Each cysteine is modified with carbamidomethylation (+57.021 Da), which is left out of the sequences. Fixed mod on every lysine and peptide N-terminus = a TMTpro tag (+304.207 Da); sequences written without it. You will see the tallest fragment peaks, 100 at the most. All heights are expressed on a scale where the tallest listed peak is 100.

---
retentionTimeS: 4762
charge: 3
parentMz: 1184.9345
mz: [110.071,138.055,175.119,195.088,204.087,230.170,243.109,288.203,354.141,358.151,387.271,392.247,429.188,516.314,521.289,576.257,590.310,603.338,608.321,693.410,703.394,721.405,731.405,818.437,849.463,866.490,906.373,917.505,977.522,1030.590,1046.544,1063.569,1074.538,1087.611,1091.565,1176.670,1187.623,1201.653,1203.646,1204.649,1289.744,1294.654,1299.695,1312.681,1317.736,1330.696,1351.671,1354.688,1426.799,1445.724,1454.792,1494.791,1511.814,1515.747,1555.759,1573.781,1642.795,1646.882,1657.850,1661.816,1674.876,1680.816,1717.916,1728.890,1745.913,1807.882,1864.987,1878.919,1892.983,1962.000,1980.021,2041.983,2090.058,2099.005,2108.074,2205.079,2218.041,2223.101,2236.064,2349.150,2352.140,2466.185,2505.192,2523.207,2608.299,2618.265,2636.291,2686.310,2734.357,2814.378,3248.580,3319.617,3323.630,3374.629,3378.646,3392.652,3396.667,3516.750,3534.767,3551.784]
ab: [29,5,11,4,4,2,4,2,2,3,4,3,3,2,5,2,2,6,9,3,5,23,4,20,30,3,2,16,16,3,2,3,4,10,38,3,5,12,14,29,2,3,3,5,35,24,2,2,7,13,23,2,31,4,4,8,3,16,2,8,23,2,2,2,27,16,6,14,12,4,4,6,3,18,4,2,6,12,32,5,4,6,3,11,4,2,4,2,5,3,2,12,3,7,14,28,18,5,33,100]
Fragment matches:
175.119	y1 +R
288.203	y2 +I
387.271	y3 +V
516.314	y4 +E
731.405	y6 +QS
818.437	y7 +S
917.505	y8 +V
1030.590	y9 +I
1087.611	y10 +G
1201.653	y11 +N
1330.696	y12 +E
1445.724	y13 +D
1573.781	y14 +Q
1807.882	y16 +FS
1878.919	y17 +A
2041.983	y18 +Y
2099.005	y19 +G
2236.064	y20 +H
2349.150	y21 +L
392.247	b1 +S
521.289	b2 +E
608.321	b3 +S
721.405	b4 +L
849.463	b5 +Q
977.522	b6 +Q
1091.565	b7 +N
1204.649	b8 +L
1317.736	b9 +L
1454.792	b10 +H
1511.814	b11 +G
1674.876	b12 +Y
1745.913	b13 +A
1892.983	b14 +F
1980.021	b15 +S
2108.074	b16 +Q
2223.101	b17 +D
2352.140	b18 +E
2466.185	b19 +N
2523.207	b20 +G
2636.291	b21 +I
1312.681	y12-H2O
1555.759	y14-H2O
1642.795	y15-H2O
2218.041	y20-H2O
2686.310	y24-H2O
2814.378	y25-H2O
590.310	b3-H2O
703.394	b4-H2O
1074.538	b7-NH3
1187.623	b8-NH3
1494.791	b11-NH3
1657.850	b12-NH3
1728.890	b13-NH3
1962.000	b15-H2O
2090.058	b16-H2O
2205.079	b17-H2O
2505.192	b20-H2O
2618.265	b21-H2O
3248.580	b27-NH3
693.410	a4
1063.569	a7
1289.744	a9
1426.799	a10
1646.882	a12
1717.916	a13
1864.987	a14
2608.299	a21
195.088	internal HG
243.109	internal QN
358.151	internal HGY
429.188	internal HGYA
110.071	immonium H
Peptide call: SESLQQNLLHGYAFSQDENGIVSQSEVIR, probability 0.99
Modifications: only the fixed ones
Formula: C147[13C]7H243N41[15N]2O53
Monoisotopic mass: 3551.7817 Da
Mass error: -0.0 ppm
Source protein: Phospholipid-transporting ATPase (Atp8a1, A6JDA0)
Location: 1048-1076
Neutral mass: 3551.782 Da
Residues whose order the peaks leave open: Q24-S25

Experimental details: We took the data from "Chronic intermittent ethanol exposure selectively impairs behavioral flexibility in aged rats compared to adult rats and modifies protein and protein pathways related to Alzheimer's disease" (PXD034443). Origin (species): Rattus norvegicus. Conditions of this sample: material: hippocampus; time: young adult (8 weeks old at start); tmt mix: ethanol gavage and water gavage rats; fraction: 21. Digestion enzyme: trypsin. Instrument | Q Exactive HF.